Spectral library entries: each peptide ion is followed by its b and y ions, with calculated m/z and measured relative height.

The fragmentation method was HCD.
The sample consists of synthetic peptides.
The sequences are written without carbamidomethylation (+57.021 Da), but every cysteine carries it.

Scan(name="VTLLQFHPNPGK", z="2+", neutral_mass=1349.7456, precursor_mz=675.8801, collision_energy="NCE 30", msms={147.113: (21, "y1"), 201.123: (30, "b2"), 204.134: (7, "y2"), 301.187: (62, "y3"), 314.207: (20, "b3"), 415.230: (8, "y4"), 427.292: (11, "b4"), 462.738: (5, "y8++"), 512.283: (100, "y5"), 519.280: (33, "y9++"), 575.822: (52, "y10++"), 626.346: (34, "y11++"), 649.342: (29, "y6"), 702.419: (7, "b6"), 796.410: (52, "y7"), 839.477: (25, "b7"), 924.469: (49, "y8"), 1037.553: (60, "y9"), 1050.573: (34, "b9"), 1150.637: (25, "y10"), 1251.684: (4, "y11")})

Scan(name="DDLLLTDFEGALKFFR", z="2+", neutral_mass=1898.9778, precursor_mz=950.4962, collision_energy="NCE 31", msms={175.119: (5, "y1"), 231.061: (11, "b2"), 322.187: (6, "y2"), 344.145: (100, "b3"), 457.229: (46, "b4"), 469.256: (13, "y3"), 557.806: (5, "y9++"), 570.313: (9, "b5"), 597.351: (10, "y4"), 615.319: (4, "y10++"), 665.843: (12, "y11++"), 671.361: (4, "b6"), 710.435: (8, "y5"), 722.385: (14, "y12++"), 778.927: (9, "y13++"), 781.472: (4, "y6"), 786.388: (2, "b7"), 835.469: (4, "y14++"), 838.493: (33, "y7"), 967.536: (20, "y8"), 1114.604: (36, "y9"), 1229.631: (34, "y10"), 1330.679: (71, "y11"), 1443.763: (32, "y12"), 1556.847: (4, "y13")})

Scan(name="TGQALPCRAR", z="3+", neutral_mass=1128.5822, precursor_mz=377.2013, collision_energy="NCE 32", msms={159.076: (31, "b2"), 175.119: (25, "y1"), 201.632: (1, "y3++"), 246.156: (7, "y2"), 281.648: (3, "y4++"), 287.135: (5, "b3"), 330.174: (100, "y5++"), 358.172: (1, "b4"), 386.716: (41, "y6++"), 402.257: (2, "y3"), 422.235: (87, "y7++"), 486.264: (42, "y8++"), 514.775: (85, "y9++"), 562.288: (3, "y4"), 659.341: (28, "y5"), 772.425: (2, "y6"), 843.462: (2, "y7")})

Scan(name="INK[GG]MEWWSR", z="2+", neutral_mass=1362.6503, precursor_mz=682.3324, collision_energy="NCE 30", msms={175.119: (16, "y1"), 228.134: (16, "b2"), 262.151: (34, "y2"), 448.230: (43, "y3"), 470.272: (27, "b3"), 568.769: (36, "y7++"), 601.313: (6, "b4"), 625.790: (40, "y8++"), 634.310: (57, "y4"), 730.355: (3, "b5"), 763.352: (73, "y5"), 894.393: (100, "y6"), 1136.531: (36, "y7"), 1250.573: (18, "y8")})

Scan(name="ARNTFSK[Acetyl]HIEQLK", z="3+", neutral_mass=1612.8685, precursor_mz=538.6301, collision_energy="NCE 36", msms={147.113: (40, "y1"), 222.122: (2, "b4++"), 260.197: (19, "y2"), 342.188: (4, "b3"), 384.224: (27, "y6++"), 388.255: (12, "y3"), 424.225: (2, "b7++"), 443.236: (16, "b4"), 469.277: (2, "y7++"), 492.754: (100, "b8++"), 512.793: (5, "y8++"), 517.298: (33, "y4"), 549.296: (41, "b9++"), 586.327: (2, "y9++"), 590.305: (20, "b5"), 613.817: (98, "b10++"), 630.382: (40, "y5"), 677.337: (22, "b6"), 677.847: (61, "b11++"), 693.872: (1, "y11++"), 734.389: (4, "b12++"), 767.441: (35, "y6"), 847.442: (83, "b7"), 937.547: (5, "y7"), 984.501: (24, "b8"), 1024.579: (4, "y8"), 1097.585: (2, "b9"), 1226.628: (2, "b10")})

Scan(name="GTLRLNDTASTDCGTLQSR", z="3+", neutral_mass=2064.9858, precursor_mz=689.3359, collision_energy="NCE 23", msms={159.076: (5, "b2"), 175.119: (7, "y1"), 252.150: (1, "y4++"), 262.151: (38, "y2"), 390.210: (33, "y3"), 411.200: (22, "y7++"), 428.262: (3, "b4"), 436.235: (22, "b8++"), 468.714: (15, "y8++"), 471.754: (27, "b9++"), 503.294: (35, "y4"), 515.270: (19, "b10++"), 519.238: (24, "y9++"), 541.346: (4, "b5"), 562.754: (29, "y10++"), 565.794: (5, "b11++"), 598.272: (8, "y11++"), 604.341: (23, "y5"), 623.307: (23, "b12++"), 648.796: (4, "y12++"), 655.389: (9, "b6"), 661.363: (100, "y6"), 703.322: (13, "b13++"), 731.833: (5, "b14++"), 770.416: (21, "b7"), 782.357: (10, "b15++"), 821.393: (63, "y7"), 838.899: (5, "b16++"), 871.463: (26, "b8"), 902.928: (7, "b17++"), 936.420: (71, "y8"), 942.500: (71, "b9"), 954.466: (2, "y17++"), 1029.532: (26, "b10"), 1037.468: (32, "y9"), 1124.500: (34, "y10"), 1130.580: (11, "b11"), 1195.537: (5, "y11"), 1245.607: (17, "b12")})

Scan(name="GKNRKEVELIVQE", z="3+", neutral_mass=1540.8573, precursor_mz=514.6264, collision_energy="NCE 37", msms={148.060: (36, "y1"), 186.124: (5, "b2"), 276.119: (6, "y2"), 357.206: (2, "b6++"), 406.741: (10, "b7++"), 456.268: (5, "b4"), 471.262: (25, "b8++"), 527.804: (100, "b9++"), 584.346: (61, "b10++"), 633.880: (10, "b11++"), 713.405: (5, "b6"), 812.474: (8, "b7"), 941.516: (11, "b8"), 1054.600: (12, "b9"), 1167.684: (3, "b10")})

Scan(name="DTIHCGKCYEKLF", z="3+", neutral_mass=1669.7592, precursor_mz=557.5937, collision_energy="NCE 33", msms={166.086: (100, "y1"), 217.082: (36, "b2"), 279.170: (24, "y2"), 406.690: (3, "b7++"), 407.265: (13, "y3"), 430.205: (7, "y6++"), 467.225: (19, "b4"), 486.705: (11, "b8++"), 494.252: (2, "y7++"), 522.763: (3, "y8++"), 536.308: (7, "y4"), 568.237: (5, "b9++"), 602.778: (13, "y9++"), 627.255: (7, "b5"), 632.758: (9, "b10++"), 671.308: (37, "y10++"), 684.277: (6, "b6"), 696.805: (18, "b11++"), 699.371: (7, "y5"), 727.850: (10, "y11++"), 753.347: (12, "b12++"), 778.373: (1, "y12++"), 812.372: (6, "b7"), 859.402: (5, "y6"), 972.403: (1, "b8"), 1044.518: (2, "y8"), 1135.466: (1, "b9"), 1204.549: (3, "y9"), 1264.509: (3, "b10")})

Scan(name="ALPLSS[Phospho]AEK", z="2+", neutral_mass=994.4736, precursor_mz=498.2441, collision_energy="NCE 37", msms={147.113: (100, "y1"), 185.128: (57, "b2"), 276.155: (20, "y2"), 282.181: (6, "b3"), 347.193: (42, "y3"), 406.184: (74, "y7++"), 514.191: (6, "y4"), 601.223: (28, "y5"), 714.307: (40, "y6"), 811.360: (39, "y7")})

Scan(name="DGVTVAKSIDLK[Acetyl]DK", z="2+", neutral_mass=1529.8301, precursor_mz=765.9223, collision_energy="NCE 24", msms={147.113: (13, "y1"), 262.140: (18, "y2"), 272.124: (9, "b3"), 373.172: (20, "b4"), 432.245: (12, "y3"), 472.240: (10, "b5"), 530.306: (7, "y9++"), 543.277: (16, "b6"), 545.329: (47, "y4"), 579.840: (13, "y10++"), 630.364: (54, "y11++"), 660.356: (14, "y5"), 671.372: (8, "b7"), 679.898: (10, "y12++"), 708.409: (100, "y13++"), 758.404: (14, "b8"), 773.440: (11, "y6"), 860.472: (64, "y7"), 871.488: (6, "b9"), 986.515: (35, "b10"), 988.567: (42, "y8"), 1059.604: (69, "y9"), 1099.599: (6, "b11"), 1158.673: (16, "y10"), 1259.721: (16, "y11"), 1269.705: (11, "b12"), 1384.732: (15, "b13")})

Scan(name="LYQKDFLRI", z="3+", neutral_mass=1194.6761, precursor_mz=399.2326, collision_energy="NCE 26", msms={277.155: (6, "b2"), 288.203: (9, "y2"), 324.671: (2, "b5++"), 396.242: (11, "y6++"), 401.287: (14, "y3"), 460.272: (18, "y7++"), 532.798: (2, "b8++"), 541.803: (100, "y8++"), 548.355: (17, "y4"), 648.335: (1, "b5"), 663.382: (40, "y5"), 791.477: (48, "y6"), 919.536: (2, "y7")})

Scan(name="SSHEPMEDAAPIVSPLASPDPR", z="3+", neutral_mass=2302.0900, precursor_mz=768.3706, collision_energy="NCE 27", msms={175.119: (2, "y1"), 272.172: (100, "y2"), 312.130: (2, "b3"), 426.732: (10, "y8++"), 441.173: (12, "b4"), 457.171: (5, "b8++"), 470.248: (4, "y9++"), 484.251: (4, "y4"), 492.690: (8, "b9++"), 528.209: (10, "b10++"), 571.283: (12, "y5"), 576.735: (20, "b11++"), 624.851: (11, "y12++"), 633.277: (6, "b12++"), 642.321: (12, "y6"), 669.266: (2, "b6"), 682.811: (3, "b13++"), 726.327: (3, "b14++"), 755.405: (5, "y7"), 774.854: (1, "b15++"), 798.309: (3, "b7"), 852.457: (54, "y8"), 913.336: (5, "b8"), 939.489: (37, "y9"), 984.373: (12, "b9"), 1038.558: (18, "y10"), 1055.410: (57, "b10"), 1151.642: (3, "y11"), 1248.695: (13, "y12"), 1265.547: (10, "b12"), 1364.615: (5, "b13"), 1451.647: (5, "b14")})